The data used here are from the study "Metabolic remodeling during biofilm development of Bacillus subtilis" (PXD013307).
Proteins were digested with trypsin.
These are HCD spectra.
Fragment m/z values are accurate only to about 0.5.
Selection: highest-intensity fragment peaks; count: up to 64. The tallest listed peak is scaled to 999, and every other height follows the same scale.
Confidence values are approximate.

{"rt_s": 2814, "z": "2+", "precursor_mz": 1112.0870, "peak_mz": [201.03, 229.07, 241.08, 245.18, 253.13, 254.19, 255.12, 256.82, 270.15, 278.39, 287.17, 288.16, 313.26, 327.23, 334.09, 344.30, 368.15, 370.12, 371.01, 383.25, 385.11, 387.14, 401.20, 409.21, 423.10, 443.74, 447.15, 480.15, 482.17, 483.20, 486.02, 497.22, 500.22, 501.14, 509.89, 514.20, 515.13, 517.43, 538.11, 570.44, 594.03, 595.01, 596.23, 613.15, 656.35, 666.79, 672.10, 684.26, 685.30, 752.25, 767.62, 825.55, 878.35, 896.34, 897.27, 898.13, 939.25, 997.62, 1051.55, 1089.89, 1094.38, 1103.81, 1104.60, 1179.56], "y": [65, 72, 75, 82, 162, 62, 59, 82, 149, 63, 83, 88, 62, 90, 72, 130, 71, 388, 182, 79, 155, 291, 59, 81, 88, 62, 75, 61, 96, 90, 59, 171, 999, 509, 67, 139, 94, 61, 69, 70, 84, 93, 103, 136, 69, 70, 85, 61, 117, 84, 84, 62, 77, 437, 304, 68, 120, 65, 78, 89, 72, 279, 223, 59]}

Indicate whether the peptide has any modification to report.
Nope.

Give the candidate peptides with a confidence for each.
1. LRDEVAPDTLLTINGDIPDR	0.99

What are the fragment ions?
253.13  b2-NH3+
270.15  b2+
368.15  b3-NH3+
370.12  y3-NH3+
385.11  b3+
387.14  y3+
482.17  y4-H2O+
497.22  b4-NH3+
500.22  y4+
514.20  b4+
596.23  b5-NH3+
613.15  b5+
656.35  a6+
684.26  b6+
878.35  b8-H2O+
896.34  b8+
897.27  b8+ M+1

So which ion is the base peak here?
That's y4+ at m/z 500.22, in other words the last 4 residues (IPDR), charge 1+.

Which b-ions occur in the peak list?
b2, b3, b4, b5, b6 and b8.

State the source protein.
Probable tRNA-dihydrouridine synthase 2 (dus2, O31546), residues 195 to 214.

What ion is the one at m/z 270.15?
m/z 270.15 = b2+; the first 2 residues (LR), charge 1+.